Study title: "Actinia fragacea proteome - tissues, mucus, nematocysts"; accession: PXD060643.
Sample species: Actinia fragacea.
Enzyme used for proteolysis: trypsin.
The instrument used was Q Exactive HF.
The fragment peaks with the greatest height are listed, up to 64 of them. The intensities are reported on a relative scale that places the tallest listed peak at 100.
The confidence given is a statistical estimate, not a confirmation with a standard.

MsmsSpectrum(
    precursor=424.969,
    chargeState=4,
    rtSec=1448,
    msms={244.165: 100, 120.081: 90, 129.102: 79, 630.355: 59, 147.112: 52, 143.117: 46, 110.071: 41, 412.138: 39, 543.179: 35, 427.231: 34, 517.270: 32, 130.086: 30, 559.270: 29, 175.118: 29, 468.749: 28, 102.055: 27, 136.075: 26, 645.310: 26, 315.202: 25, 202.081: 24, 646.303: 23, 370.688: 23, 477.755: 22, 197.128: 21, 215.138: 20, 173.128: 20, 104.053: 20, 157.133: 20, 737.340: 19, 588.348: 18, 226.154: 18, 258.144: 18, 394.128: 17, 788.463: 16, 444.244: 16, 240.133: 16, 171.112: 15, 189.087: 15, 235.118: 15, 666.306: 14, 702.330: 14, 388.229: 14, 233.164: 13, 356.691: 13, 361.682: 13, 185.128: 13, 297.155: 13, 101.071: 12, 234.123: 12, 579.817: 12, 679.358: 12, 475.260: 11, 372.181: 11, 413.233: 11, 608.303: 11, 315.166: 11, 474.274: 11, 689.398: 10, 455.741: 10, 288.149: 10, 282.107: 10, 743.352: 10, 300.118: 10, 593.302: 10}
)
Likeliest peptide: KEPHTFLTPSDEAPK - near certain
Theoretical neutral mass: 1695.8468 Da | Bonds covered: 11 of 14 | Protein: Rho GDP-dissociation inhibitor 3 (LOC116295375, A0A6P8HUR1) | Measured neutral mass: 1695.847 Da | Residues the ladder does not order: K1-E2, P3-T5
Interpreted peaks: 102.06 (imm(E)), 110.07 (imm(H)), 120.08 (imm(F)), 129.10 (y1-H2O), 130.09 (y1-NH3), 147.11 (y1), 197.13 (int LT-H2O), 215.14 (int LT), 226.15 (y2-H2O), 235.12 (int PH), 240.13 (b2-H2O), 244.17 (y2), 258.14 (b2), 282.11 (int PSD-H2O), 288.15 (b5-H2O(2+)), 297.16 (b5(2+)), 300.12 (int PSD), 315.20 (y3), 361.68 (b6-H2O(2+)), 370.69 (b6(2+)), 372.18 (y7(2+)), 427.23 (b7(2+)), 444.24 (y4), 468.75 (b8-H2O(2+)), 477.76 (b8(2+)), 517.27 (b9-H2O(2+)), 559.27 (y5), 593.30 (b5), 646.30 (y6), 743.35 (y7)